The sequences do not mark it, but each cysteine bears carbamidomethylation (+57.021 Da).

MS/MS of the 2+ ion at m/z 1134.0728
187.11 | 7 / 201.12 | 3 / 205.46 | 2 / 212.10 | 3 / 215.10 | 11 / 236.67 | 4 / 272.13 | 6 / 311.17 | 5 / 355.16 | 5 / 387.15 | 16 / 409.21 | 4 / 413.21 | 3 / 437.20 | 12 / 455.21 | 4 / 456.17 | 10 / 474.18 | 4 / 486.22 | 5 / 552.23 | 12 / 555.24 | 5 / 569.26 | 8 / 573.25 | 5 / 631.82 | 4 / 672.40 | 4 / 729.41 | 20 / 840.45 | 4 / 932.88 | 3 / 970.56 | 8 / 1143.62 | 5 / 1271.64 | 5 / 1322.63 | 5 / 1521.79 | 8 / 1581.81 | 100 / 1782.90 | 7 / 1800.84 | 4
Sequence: GDVDVSIPNVEGDLQGPSLDIK
P(correct): 90%
Modified residues: none
Elemental formula: C97H159N25O37
Monoisotopic mass: 2266.1329 Da
Precursor error: -0.8 ppm
Cleavages seen: 9 of 21
Stretches of unproven order: G1-V3, P8-V10, E11-D13, L14-Q15, P17-K22
Ion assignments: y15 1581.81, y7 729.41, b4 387.15, int DV 215.10, y9 970.56, int VS 187.11, b3 272.13, b5 486.22, b6 573.25, int PNV 311.17, y12 1271.64, b6-H2O 555.24, y8-NH3 840.45, y6 672.40, int SI 201.12, int PN 212.10

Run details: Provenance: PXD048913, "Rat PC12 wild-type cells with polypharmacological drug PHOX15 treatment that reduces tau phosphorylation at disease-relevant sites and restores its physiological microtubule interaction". Sample source (organism): Rattus norvegicus. Proteolysis was carried out with trypsin. Instrument = Q Exactive.